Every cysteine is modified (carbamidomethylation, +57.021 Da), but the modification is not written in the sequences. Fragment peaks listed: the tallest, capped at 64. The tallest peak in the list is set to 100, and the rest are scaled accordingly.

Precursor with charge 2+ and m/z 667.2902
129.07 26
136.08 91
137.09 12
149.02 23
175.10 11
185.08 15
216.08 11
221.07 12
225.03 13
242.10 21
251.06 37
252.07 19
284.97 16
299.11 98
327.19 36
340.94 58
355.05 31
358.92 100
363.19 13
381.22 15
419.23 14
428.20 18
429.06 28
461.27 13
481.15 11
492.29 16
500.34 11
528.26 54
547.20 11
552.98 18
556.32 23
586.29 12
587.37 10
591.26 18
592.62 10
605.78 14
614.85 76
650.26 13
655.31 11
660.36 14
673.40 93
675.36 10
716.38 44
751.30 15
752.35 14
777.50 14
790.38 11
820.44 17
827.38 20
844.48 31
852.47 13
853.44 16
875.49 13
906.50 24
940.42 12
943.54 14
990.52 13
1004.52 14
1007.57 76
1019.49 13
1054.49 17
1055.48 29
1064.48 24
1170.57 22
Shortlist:
#1 YYYQGCASWK(+8) 0.99
Chemical formula: C56[13C]6H80N12[15N]2O17S
Calculated mass: 1332.5689 Da
Precursor error: -2.3 ppm
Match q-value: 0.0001
Protein: 5'-3' exoribonuclease 2 (XRN2, Q9H0D6)
Protein positions: 552-561
Protein's organism: Homo sapiens
Observed mass: 1332.566 Da
Order taken from the database: C6-A7, S8-K10
Assigned peaks: 299.11 -> a2, 327.19 -> b2, 358.92 -> y6²⁺, 428.20 -> y3, 675.36 -> b5, 716.38 -> y6, 827.38 -> y7-NH3, 844.48 -> y7, 906.50 -> b7, 990.52 -> y8-NH3, 1007.57 -> y8, 1170.57 -> y9

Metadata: Sample organism: Homo sapiens. Experimental condition: strain: HEK293 Flp-In T-REx; material: whole cell lysate; medium: SILAC DMEM high glucose with 10% dialyzed FBS; time: 72 h after siRNA transfection; silac mix: TRABD siRNA versus non-targeting siRNA. Digestion was done with trypsin. Instrument: Orbitrap Ascend, HCD. Fragment m/z values are accurate only to about 0.5.